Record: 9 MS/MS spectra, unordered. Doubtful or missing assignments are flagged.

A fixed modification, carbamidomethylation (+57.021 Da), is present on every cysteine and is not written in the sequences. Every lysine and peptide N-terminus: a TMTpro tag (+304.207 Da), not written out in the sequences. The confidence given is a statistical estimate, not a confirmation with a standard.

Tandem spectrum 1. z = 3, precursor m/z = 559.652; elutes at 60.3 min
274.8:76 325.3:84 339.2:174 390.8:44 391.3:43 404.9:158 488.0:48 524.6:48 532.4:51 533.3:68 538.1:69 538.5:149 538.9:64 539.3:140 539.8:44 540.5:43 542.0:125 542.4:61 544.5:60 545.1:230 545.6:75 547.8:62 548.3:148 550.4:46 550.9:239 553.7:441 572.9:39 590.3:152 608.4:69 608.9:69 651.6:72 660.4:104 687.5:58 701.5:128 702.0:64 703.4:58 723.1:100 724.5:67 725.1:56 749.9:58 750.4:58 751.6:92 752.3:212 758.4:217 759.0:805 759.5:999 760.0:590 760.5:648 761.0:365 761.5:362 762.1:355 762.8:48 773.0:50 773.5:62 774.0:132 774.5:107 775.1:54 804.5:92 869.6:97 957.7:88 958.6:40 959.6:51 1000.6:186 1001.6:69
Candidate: SREPVTLGAWTR
Certainty: 90%
Ions assigned: b3²⁺ = 339.2, b6²⁺ = 488.0, y4 = 533.3, b7²⁺ = 544.5, b2 = 548.3, parent-H2O³⁺ = 553.7, b8²⁺ = 572.9, y5 = 590.3, b9²⁺ = 608.4, b3-NH3 = 660.4, b10²⁺ = 701.5, y6 = 703.4, b11²⁺ = 752.3, b4 = 774.5, y7 = 804.5, y9 = 1000.6, y9+i = 1001.6

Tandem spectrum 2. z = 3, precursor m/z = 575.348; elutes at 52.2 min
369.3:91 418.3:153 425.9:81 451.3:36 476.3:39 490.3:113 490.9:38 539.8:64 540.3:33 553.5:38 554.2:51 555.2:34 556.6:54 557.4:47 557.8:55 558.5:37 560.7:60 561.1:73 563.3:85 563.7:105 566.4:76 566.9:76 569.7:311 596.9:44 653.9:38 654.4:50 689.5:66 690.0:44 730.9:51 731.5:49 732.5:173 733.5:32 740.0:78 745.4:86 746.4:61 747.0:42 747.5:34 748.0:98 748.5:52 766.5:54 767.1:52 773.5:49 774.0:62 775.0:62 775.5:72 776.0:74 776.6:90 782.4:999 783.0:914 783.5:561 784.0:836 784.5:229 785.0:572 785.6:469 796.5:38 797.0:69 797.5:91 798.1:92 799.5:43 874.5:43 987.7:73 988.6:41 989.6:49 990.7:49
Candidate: KIEVNNATAR
Certainty: 90%
Ions assigned: b1²⁺ = 369.3, y4 = 418.3, b2²⁺ = 425.9, b3²⁺ = 490.3, parent-H2O³⁺ = 569.7, y7 = 745.4, y8 = 874.5, y9 = 987.7, y9+i = 988.6

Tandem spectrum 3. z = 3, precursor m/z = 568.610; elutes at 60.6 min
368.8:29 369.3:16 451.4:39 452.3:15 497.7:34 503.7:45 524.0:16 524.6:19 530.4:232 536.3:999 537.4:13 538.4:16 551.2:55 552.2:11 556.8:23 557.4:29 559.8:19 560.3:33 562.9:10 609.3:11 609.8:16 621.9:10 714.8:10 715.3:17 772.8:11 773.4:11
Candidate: not identified

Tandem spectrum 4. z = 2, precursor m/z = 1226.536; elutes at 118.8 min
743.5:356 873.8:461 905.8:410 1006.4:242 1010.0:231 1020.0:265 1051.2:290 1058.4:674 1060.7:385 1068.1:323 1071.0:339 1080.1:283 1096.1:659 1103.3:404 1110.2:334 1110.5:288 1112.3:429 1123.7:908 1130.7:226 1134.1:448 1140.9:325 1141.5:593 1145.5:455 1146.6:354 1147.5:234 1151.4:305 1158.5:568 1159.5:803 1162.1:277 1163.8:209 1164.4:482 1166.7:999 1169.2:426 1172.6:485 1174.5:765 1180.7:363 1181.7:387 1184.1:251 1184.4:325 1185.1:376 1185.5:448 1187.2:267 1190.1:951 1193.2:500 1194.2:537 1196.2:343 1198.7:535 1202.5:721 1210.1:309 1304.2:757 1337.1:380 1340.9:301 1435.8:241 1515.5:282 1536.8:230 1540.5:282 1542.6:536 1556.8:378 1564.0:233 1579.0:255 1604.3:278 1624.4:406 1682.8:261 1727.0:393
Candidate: not identified

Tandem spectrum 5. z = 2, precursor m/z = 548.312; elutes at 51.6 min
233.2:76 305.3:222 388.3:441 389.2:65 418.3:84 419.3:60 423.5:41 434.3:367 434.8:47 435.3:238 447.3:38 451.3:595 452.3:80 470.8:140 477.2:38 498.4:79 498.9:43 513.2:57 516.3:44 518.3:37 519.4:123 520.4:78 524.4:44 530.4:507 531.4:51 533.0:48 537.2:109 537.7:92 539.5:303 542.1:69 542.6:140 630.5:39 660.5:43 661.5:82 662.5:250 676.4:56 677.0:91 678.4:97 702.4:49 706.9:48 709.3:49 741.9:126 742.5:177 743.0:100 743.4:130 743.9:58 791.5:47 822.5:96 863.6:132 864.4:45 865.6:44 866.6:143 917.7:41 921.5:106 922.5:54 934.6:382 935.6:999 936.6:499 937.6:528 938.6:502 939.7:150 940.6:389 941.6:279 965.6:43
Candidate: no confident match

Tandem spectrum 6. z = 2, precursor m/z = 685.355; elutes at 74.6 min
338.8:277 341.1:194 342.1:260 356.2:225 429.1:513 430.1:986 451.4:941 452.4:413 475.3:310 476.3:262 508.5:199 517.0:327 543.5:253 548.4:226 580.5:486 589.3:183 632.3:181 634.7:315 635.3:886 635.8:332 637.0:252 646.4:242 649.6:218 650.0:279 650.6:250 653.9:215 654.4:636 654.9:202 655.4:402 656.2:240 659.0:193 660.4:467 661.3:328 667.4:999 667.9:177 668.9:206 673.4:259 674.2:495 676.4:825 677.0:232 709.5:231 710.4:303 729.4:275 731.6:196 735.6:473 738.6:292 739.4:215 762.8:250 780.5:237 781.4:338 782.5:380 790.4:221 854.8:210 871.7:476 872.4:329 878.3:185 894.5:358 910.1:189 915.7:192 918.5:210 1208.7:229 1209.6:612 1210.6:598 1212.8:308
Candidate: M[Oxidation]AGEVSAATGR
Certainty: 25%
Ions assigned: y5 = 475.3, b3 = 580.5, parent-H2O²⁺ = 676.4, b4 = 709.5, y8 = 790.4, y10 = 918.5

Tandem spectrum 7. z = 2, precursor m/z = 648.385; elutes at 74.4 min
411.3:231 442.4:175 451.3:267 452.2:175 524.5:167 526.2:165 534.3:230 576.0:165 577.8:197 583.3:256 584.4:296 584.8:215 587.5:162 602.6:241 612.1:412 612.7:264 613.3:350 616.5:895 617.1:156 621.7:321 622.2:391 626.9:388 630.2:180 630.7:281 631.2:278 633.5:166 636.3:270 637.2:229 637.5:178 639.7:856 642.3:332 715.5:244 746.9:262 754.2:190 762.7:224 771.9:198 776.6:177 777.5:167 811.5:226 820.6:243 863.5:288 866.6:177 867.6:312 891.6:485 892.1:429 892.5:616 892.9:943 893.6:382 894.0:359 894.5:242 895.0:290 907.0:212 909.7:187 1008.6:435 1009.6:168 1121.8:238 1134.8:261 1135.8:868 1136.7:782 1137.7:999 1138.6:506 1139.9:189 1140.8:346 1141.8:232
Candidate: QTDLFVLR
Certainty: 70%
Ions assigned: b2 or y4 = 534.3, b3-H2O = 631.2, parent-H2O²⁺ = 639.7, y7 = 863.5, b6 = 1008.6, b6+i = 1009.6, b7 = 1121.8

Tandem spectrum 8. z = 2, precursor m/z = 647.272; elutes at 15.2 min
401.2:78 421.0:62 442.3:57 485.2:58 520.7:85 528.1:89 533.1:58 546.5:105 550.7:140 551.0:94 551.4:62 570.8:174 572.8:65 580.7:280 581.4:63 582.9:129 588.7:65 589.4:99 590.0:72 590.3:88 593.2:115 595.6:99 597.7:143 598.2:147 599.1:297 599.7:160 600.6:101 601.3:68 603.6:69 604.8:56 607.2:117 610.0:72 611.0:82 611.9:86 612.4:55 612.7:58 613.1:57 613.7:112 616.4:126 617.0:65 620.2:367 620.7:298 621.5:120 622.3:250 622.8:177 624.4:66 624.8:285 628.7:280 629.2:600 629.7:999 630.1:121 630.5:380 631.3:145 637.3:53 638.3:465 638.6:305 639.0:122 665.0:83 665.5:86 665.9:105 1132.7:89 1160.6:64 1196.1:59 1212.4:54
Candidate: no confident match

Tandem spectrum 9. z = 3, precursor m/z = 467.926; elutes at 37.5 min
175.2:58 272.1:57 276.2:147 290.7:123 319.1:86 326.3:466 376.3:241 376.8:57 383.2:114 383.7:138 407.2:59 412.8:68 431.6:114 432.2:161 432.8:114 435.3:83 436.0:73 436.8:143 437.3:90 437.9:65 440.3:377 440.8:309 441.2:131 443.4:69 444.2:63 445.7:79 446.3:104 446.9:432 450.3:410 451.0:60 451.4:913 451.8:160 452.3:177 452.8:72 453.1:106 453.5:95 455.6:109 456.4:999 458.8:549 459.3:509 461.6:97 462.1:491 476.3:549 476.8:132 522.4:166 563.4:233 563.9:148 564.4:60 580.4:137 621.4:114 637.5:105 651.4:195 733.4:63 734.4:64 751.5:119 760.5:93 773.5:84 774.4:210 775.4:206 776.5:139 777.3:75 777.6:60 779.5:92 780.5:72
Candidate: MNTNDAK
Certainty: 80%
Ions assigned: y4²⁺ = 376.3, b4²⁺ = 383.2, b5²⁺ = 440.8, y1 = 451.4, parent-H2O³⁺ = 462.1, b6²⁺ = 476.3, y2 = 522.4, y3 = 637.5, b3 = 651.4, y4-H2O = 733.4, y4-NH3 = 734.4, y4 = 751.5

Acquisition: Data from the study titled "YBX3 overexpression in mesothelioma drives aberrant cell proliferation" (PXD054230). In terms of species, the sample is from Homo sapiens. Recorded for this sample: material: cultured cells; extract: OOPS interface (RNA-bound proteins); mixed conditions: mesothelioma patient-derived cell lines 7T, 8T, 13T and healthy primary control cells. The protease used was trypsin. Tandem mass spectra were obtained on Orbitrap Fusion Lumos by means of CID fragmentation. Fragment m/z values are accurate only to about 0.5.